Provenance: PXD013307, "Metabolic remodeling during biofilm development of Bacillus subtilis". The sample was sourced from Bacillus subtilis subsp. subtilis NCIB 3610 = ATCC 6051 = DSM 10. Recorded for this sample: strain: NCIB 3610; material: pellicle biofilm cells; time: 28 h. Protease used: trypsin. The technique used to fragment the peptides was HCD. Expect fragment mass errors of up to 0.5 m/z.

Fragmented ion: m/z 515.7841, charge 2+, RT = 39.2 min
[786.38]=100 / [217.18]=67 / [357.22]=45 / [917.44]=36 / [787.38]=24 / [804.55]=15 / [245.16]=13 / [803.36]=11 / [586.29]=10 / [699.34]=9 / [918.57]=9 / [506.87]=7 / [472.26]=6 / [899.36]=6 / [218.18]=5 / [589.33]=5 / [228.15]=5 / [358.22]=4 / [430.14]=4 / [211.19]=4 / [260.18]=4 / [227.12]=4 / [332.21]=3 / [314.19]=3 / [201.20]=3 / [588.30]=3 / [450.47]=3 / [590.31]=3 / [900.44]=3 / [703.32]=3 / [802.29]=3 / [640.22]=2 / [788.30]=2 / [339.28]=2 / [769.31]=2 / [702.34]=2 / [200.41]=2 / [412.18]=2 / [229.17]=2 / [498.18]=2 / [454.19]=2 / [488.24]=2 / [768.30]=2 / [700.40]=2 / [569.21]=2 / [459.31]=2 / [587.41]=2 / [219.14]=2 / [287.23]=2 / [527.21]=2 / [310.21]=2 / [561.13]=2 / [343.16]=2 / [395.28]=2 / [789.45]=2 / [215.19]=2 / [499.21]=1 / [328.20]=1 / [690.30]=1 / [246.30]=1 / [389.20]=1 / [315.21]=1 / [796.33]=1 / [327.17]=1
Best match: IMSLNDPLK
Confidence: very strong, 99%
Mods: none; Calculated mass: 1029.5529 Da; Error: +0.8 ppm; Cleavages seen: 7 of 8; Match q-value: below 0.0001; Protein: Tryptophan--tRNA ligase (trpS, P21656); Position in protein: 184-192; Protein's organism: Bacillus subtilis
Peak assignments:
- 217.18: a(2)
- 227.12: b(2)-H2O
- 245.16: b(2)
- 260.18: y(2)
- 314.19: b(3)-H2O
- 332.21: b(3)
- 339.28: y(3)-H2O
- 357.22: y(3)
- 358.22: y(3) M+1
- 472.26: y(4)
- 506.87: parent-H2O²⁺
- 586.29: y(5)
- 587.41: y(5) M+1
- 699.34: y(6)
- 700.40: y(6) M+1
- 769.31: y(7)-NH3
- 786.38: y(7)
- 787.38: y(7) M+1
- 899.36: y(8)-H2O
- 917.44: y(8)
- 918.57: y(8) M+1